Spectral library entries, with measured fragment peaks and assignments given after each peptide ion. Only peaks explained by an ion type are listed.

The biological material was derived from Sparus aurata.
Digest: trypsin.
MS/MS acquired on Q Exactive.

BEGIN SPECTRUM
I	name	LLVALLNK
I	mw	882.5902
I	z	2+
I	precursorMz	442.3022
Peak m/z|intensity [%]|Annotation
72.0813|20|V immonium
84.0811|4|K-NH3 immonium
86.0967|100|L/I immonium
129.1019|8|y1-H2O
130.0859|2|y1-NH3
143.1174|3|internal VA-CO
147.1123|5|y1
157.1330|1|internal AL-CO
171.1122|6|internal VA
185.1279|2|internal AL
199.1798|41|a2
227.1745|19|b2
228.1333|1|internal LN
243.1443|1|y2-H2O
244.1284|3|y2-NH3
261.1548|13|y2
284.1957|9|internal LVA
298.2113|1|internal ALL
326.2427|1|b3
357.2117|1|y3-NH3
369.2845|2|a4
374.2383|8|y3
397.2790|3|b4
487.3221|6|y4
558.3588|8|y5
657.4266|14|y6
770.5098|2|y7
END SPECTRUM
Posterior probability: 99%

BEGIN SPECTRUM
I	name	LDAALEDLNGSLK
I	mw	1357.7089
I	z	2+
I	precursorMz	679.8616
Peak m/z|intensity [%]|Annotation
129.1022|18|y1-H2O
130.0865|10|y1-NH3
187.0709|21|internal DA
201.1231|55|a2
229.1181|100|b2
243.1330|12|internal LE
258.1084|33|internal DAA
300.1553|62|b3
371.1925|26|b4
404.2501|15|y4
518.2932|18|y5
631.3757|31|y6
746.4022|41|y7
857.4319|20|y8-H2O
875.4465|76|y8
988.5256|49|y9
1130.5994|17|y11
END SPECTRUM
Posterior probability: 99%

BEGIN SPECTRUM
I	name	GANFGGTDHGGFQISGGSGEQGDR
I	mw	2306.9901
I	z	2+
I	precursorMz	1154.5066
Peak m/z|intensity [%]|Annotation
175.1181|63|y1
195.0860|7|internal HG
243.1071|23|b3
347.1657|13|y3
362.1793|10|a4
390.1759|8|b4
475.2227|40|y4
661.2876|13|y6
748.3173|10|y7
785.8448|17|y16-H2O 2+
794.8543|26|y16 2+
805.3381|15|y8
829.3531|16|a9
857.3492|37|b9
862.3634|38|y9
914.3726|14|b10
931.3969|14|y19 2+
949.3907|100|y10
951.4059|9|y20-NH3 2+
959.9136|23|y20 2+
971.3920|15|b11
1024.4430|8|y21-H2O 2+
1033.4479|16|y21 2+
1062.4736|47|y11
1081.9537|9|y22-NH3 2+
1090.4611|29|y22 2+
1118.4536|27|b12
1145.4940|44|precursor-H2O 2+
1145.9880|90|precursor-NH3 2+
1173.5083|9|y12-NH3
1190.5341|31|y12
1246.5195|29|b13
1337.5957|19|y13
1359.5919|35|b14
1394.6235|33|y14
1434.6206|8|y15-NH3
1446.6339|11|b15
1451.6411|94|y15
1588.6968|39|y16
1703.7174|14|y17
1861.8129|8|y19
1918.8215|18|y20
1919.8146|24|y20 isotope
END SPECTRUM
Posterior probability: 99%